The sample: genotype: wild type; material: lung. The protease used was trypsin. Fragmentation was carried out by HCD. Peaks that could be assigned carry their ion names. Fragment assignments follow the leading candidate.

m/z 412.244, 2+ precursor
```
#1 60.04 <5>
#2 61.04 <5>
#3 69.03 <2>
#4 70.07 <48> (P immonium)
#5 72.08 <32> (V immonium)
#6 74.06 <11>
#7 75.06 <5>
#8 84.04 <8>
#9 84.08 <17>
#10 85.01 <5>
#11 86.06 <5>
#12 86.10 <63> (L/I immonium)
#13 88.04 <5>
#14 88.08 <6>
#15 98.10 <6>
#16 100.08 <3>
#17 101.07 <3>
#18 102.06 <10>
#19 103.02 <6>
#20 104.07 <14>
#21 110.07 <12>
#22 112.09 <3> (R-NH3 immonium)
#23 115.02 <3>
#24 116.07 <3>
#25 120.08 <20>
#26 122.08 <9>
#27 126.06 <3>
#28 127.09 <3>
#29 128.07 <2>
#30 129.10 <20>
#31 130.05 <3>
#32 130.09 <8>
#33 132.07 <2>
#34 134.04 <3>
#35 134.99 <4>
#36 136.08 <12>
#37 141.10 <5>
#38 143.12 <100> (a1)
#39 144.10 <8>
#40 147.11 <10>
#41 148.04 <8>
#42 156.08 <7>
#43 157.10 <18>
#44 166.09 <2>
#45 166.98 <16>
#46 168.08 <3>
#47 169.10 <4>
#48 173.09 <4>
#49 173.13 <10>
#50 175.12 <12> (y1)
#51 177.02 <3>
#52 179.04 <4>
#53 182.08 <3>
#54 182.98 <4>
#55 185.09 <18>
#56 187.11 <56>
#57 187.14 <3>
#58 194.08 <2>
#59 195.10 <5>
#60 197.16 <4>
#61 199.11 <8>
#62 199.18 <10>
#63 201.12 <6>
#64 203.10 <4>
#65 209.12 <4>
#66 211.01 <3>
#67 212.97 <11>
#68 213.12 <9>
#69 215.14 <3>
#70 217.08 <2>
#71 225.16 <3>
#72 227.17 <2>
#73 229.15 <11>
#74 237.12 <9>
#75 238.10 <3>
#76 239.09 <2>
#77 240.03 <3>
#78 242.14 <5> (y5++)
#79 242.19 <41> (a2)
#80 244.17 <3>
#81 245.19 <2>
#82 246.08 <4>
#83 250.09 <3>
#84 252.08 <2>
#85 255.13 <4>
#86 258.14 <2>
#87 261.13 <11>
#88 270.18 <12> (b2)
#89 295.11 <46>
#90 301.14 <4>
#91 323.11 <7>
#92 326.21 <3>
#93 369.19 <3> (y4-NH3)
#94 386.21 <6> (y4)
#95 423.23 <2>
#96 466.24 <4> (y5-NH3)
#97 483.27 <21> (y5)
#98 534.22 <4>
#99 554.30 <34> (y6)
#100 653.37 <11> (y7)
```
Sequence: [+57.0215]-IVAPPGGR (0.65)
Neutral mass: 822.473 Da